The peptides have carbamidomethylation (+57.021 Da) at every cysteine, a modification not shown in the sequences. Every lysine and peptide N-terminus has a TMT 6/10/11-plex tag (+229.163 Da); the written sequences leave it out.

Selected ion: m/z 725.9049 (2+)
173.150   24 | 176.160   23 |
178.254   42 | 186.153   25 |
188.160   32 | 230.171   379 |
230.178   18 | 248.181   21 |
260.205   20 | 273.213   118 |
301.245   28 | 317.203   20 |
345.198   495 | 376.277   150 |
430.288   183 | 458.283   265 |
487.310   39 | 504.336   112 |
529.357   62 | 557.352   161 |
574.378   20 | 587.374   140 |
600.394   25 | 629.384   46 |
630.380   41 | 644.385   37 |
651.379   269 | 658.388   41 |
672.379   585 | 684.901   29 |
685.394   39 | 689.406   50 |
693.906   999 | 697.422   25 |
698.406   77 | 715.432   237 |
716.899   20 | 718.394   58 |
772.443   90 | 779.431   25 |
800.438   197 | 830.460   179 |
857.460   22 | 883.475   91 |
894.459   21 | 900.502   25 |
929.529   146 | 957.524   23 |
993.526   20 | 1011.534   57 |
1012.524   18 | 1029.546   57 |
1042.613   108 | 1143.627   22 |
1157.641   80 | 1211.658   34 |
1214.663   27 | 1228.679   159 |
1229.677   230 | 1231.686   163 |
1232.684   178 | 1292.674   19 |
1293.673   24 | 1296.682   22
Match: DIVDQM(+15.99)QK
How sure: very strong, 99%
Theoretical neutral mass: 1449.7903 Da | Precursor error: +3.4 ppm | Share of listed intensity explained: 69% | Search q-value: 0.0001 | Protein: Cell division ATP-binding protein FtsE (ftsE, B8FYY5) | Neutral mass: 1449.795 Da
Peaks accounted for:
| m/z | ion |
|---|---|
| 230.171 | tag ion |
| 317.203 | a1 |
| 345.198 | b1 |
| 376.277 | y1 |
| 430.288 | a2 |
| 458.283 | b2 |
| 487.310 | y2-NH3 |
| 504.336 | y2 |
| 529.357 | a3 |
| 557.352 | b3 |
| 587.374 | y3-CH4SO |
| 644.385 | a4 |
| 672.379 | b4 |
| 693.906 | precursor-CH4SO^2 |
| 715.432 | y4-CH4SO |
| 716.899 | precursor-H2O^2 |
| 772.443 | a5 |
| 779.431 | y4 |
| 800.438 | b5 |
| 830.460 | y5-CH4SO |
| 883.475 | b6-CH4SO |
| 894.459 | y5 |
| 929.529 | y6-CH4SO |
| 993.526 | y6 |
| 1011.534 | b7-CH4SO |
| 1042.613 | y7-CH4SO |

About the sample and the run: The analysed material came from Desulfitobacterium hafniense DCB-2. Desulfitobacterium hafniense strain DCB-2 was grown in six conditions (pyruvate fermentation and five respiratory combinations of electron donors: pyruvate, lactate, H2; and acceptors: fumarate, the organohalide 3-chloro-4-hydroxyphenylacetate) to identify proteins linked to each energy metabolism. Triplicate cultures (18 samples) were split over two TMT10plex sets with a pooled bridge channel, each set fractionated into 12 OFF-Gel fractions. Proteins were subjected to digestion with trypsin. MS2 spectra: HCD, acquired on Orbitrap Fusion Lumos.